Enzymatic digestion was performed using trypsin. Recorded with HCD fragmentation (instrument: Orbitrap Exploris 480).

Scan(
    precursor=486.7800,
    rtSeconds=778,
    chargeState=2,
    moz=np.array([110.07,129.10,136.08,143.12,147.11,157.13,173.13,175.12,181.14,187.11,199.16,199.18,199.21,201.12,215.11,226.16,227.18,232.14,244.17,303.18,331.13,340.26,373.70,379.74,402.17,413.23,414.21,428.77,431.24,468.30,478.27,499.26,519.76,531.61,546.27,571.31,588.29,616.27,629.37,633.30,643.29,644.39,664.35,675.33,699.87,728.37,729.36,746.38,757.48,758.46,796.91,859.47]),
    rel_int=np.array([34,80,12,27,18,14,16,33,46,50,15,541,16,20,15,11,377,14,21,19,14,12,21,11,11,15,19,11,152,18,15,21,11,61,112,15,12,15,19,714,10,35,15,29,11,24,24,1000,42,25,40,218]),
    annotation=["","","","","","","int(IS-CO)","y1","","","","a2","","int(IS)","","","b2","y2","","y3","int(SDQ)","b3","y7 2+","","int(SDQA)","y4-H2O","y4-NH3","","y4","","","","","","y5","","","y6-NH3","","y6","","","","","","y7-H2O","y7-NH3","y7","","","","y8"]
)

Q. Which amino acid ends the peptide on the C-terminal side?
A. Residue: arginine (R).

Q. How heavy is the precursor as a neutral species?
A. The value is 971.545 Da, the product of (m/z − 1.00728) and 2.

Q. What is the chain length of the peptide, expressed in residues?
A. Peptide length = 9 residues.

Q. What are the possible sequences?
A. ILISDQAGR
Match probability: 99%

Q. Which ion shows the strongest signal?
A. m/z 746.38 is assigned as y7, that is, the last 7 residues (ISDQAGR), charge 1+.

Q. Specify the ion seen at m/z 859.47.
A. At m/z 859.47 the ion is y8, which denotes the last 8 residues (LISDQAGR), charge 1+.